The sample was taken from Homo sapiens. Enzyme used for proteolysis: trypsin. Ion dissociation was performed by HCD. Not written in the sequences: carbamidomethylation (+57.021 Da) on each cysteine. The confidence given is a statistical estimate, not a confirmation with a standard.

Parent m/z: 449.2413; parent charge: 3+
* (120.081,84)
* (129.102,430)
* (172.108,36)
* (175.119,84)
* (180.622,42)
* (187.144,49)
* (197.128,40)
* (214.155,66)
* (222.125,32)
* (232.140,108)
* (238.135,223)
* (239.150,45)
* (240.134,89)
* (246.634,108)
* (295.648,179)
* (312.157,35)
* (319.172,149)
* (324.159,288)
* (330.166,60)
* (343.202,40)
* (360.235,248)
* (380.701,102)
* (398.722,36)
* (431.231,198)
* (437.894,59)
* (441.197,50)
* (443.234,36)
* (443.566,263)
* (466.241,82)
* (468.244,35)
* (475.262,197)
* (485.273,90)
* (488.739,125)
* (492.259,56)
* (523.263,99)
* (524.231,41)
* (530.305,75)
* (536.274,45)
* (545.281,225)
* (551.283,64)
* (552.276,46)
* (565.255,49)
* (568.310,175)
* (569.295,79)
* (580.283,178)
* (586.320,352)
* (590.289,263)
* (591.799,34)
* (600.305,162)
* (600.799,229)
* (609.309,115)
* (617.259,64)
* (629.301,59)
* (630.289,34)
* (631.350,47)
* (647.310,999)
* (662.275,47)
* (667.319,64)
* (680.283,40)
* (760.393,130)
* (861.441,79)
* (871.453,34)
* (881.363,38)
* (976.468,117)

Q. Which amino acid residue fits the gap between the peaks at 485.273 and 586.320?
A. The step is 101.047; threonine (T) has residue mass 101.048 and matches it.

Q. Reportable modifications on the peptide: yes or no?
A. Yes, report deamidation on N8.

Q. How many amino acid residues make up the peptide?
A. 12 amino acid residues.

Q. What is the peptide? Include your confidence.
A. KQLDTLGN[Deamidated]DKGR
How sure: 0.99

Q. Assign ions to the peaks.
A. y6 = 647.310; b5 = 586.320; y6(2+) = 324.159; parent-NH3(3+) = 443.566; y5 = 590.289; y3 = 360.235; y11-NH3(2+) = 600.799; y10(2+) = 545.281; y4(2+) = 238.135; y4 = 475.262; y5(2+) = 295.648; b5-H2O = 568.310; y11-H2O(2+) = 600.305; y7 = 760.393; y9(2+) = 488.739; y9 = 976.468; y11(2+) = 609.309; y2 = 232.140; y7(2+) = 380.701; b4 = 485.273; b2-NH3 = 240.134; y1 = 175.119; b2-H2O(2+) = 120.081; b5-NH3 = 569.295; y8 = 861.441; internal LDT = 330.166; y6-H2O = 629.301; y10-H2O(2+) = 536.274; b2-H2O = 239.150; y3(2+) = 180.622; parent-H2O(3+) = 443.234; y3-NH3(2+) = 172.108; b4-NH3 = 468.244; internal LDT-H2O = 312.157; y6-NH3 = 630.289; b8 = 871.453

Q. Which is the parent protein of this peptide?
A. Keratin, type II cytoskeletal 4 (KRT4, P19013), residues 197 to 208.

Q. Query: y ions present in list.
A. y1, y2, y3, y4, y5, y6, y7, y8, y9, y10 and y11.